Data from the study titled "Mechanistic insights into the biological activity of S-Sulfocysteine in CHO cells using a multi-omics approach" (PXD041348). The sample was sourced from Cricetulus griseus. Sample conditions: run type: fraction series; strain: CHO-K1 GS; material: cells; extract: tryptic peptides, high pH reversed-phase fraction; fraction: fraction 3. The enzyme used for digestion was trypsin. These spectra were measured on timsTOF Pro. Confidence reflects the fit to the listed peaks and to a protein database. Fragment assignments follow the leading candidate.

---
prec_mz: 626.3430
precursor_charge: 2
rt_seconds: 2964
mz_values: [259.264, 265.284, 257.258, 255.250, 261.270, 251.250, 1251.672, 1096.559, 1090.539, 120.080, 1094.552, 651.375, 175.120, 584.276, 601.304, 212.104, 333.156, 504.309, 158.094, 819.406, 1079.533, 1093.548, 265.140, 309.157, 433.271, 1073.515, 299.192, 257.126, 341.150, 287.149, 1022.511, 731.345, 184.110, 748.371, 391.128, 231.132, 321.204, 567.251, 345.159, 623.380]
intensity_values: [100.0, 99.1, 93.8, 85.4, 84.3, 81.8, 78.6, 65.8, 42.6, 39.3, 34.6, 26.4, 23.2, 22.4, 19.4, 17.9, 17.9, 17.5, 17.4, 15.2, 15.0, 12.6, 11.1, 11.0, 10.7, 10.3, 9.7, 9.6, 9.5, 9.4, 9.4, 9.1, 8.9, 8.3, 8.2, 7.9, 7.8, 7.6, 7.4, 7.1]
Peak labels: 175.12 = y1, 601.30 = y5, 748.37 = y6, 819.41 = y7, 433.27 = b1, 504.31 = b2, 651.38 = b3, 158.09 = y1-NH3, 584.28 = y5-NH3, 731.35 = y6-NH3, 623.38 = a3, 1251.67 = parent, 120.08 = immonium F
Assignment: [TMTpro]-QAFPNTNR
Match confidence: high, 99%
Mods: a TMTpro tag on the N-terminus
Theoretical neutral mass: 1250.6692 Da
Precursor error: +1.8 ppm
Explained intensity: 25%
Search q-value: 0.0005
Stretches of unproven order: P4-N7